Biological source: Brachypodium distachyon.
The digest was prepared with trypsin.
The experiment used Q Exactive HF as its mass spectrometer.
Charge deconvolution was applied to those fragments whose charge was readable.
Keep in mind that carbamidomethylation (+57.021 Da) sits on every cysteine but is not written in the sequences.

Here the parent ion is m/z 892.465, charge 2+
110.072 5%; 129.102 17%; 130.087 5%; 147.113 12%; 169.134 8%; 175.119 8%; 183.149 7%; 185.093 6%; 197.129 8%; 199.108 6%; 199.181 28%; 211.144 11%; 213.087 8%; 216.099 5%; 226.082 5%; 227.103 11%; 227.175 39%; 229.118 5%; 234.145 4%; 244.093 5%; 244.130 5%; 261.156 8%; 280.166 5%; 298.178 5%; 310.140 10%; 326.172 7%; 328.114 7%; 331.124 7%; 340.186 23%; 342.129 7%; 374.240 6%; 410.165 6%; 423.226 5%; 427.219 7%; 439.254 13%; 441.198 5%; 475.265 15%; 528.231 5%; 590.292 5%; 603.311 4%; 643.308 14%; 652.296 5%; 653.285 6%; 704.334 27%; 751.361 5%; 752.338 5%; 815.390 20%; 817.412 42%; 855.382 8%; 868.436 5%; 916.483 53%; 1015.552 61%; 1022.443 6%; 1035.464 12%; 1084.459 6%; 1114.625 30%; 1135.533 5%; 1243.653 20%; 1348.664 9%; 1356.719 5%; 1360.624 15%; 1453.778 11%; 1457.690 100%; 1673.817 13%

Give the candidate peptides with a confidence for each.
ENSPLEVVVINDSGGVR - secure

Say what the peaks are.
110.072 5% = ?; 129.102 17% = ?; 130.087 5% = ?; 147.113 12% = ?; 169.134 8% = ?; 175.119 8% = y1; 183.149 7% = ?; 185.093 6% = ?; 197.129 8% = ?; 199.108 6% = ?; 199.181 28% = ?; 211.144 11% = ?; 213.087 8% = ?; 216.099 5% = a2; 226.082 5% = b2-H2O; 227.103 11% = ?; 227.175 39% = ?; 229.118 5% = ?; 234.145 4% = ?; 244.093 5% = b2; 244.130 5% = ?; 261.156 8% = ?; 280.166 5% = SPL-H2O internal; 298.178 5% = SPL internal; 310.140 10% = ?; 326.172 7% = ?; 328.114 7% = ?; 331.124 7% = b3; 340.186 23% = PLE internal; 342.129 7% = ?; 374.240 6% = ?; 410.165 6% = b4-H2O; 423.226 5% = ?; 427.219 7% = SPLE internal; 439.254 13% = PLEV internal; 441.198 5% = ?; 475.265 15% = y5; 528.231 5% = ?; 590.292 5% = y6; 603.311 4% = ?; 643.308 14% = ?; 652.296 5% = b6-H2O; 653.285 6% = b6-NH3; 704.334 27% = y7; 751.361 5% = b7-H2O; 752.338 5% = b7-NH3; 815.390 20% = ?; 817.412 42% = y8; 855.382 8% = ?; 868.436 5% = b8; 916.483 53% = y9; 1015.552 61% = y10; 1022.443 6% = ?; 1035.464 12% = ?; 1084.459 6% = ?; 1114.625 30% = y11; 1135.533 5% = ?; 1243.653 20% = y12; 1348.664 9% = ?; 1356.719 5% = ?; 1360.624 15% = ?; 1453.778 11% = y14; 1457.690 100% = ?; 1673.817 13% = ?

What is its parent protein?
Glyceraldehyde-3-phosphate dehydrogenase (LOC100829538, A0A0Q3LKL4), residues 103 to 119.

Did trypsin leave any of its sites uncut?
None.

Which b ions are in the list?
b2, b3 and b8.

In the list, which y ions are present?
y1, y5, y6, y7, y8, y9, y10, y11, y12 and y14.